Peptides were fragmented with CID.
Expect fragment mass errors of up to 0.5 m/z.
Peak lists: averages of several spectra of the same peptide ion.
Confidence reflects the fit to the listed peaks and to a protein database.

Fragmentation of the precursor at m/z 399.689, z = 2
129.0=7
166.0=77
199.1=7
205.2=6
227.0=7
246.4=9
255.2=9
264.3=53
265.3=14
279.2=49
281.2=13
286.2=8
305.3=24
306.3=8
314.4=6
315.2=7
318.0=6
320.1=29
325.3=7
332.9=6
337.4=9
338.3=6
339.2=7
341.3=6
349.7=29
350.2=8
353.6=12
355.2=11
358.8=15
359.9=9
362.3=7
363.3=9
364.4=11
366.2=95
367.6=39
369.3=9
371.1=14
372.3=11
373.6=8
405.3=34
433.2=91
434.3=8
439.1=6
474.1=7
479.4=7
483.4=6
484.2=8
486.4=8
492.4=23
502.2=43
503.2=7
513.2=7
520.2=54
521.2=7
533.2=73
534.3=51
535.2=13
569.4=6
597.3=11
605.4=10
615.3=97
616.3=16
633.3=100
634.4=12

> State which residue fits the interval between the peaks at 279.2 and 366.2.
Difference 87.0, in line with serine (S) (residue mass 87.0).

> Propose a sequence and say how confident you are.
FGDLSIM[Oxidation]
Conf.: confident, 99%
Alternatives: nothing close

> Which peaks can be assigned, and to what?
y1 = 166.0 | y2 = 279.2 | y3 = 366.2 | b2 = 205.2 | b3 = 320.1 | b4 = 433.2 | b5 = 520.2 | b6 = 633.3 | b5-18 = 502.2 | b6-18 = 615.3 | b4 M+1 = 434.3 | b5-18 M+1 = 503.2 | b5 M+1 = 521.2 | b6-18 M+1 = 616.3 | b6 M+1 = 634.4

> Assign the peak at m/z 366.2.
m/z: 366.2 | Ion: y3 | Description: the last 3 residues (SIM), charge 1+

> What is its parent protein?
ATP synthase subunit d, mitochondrial (atp7, O94390), residues 169 to 175.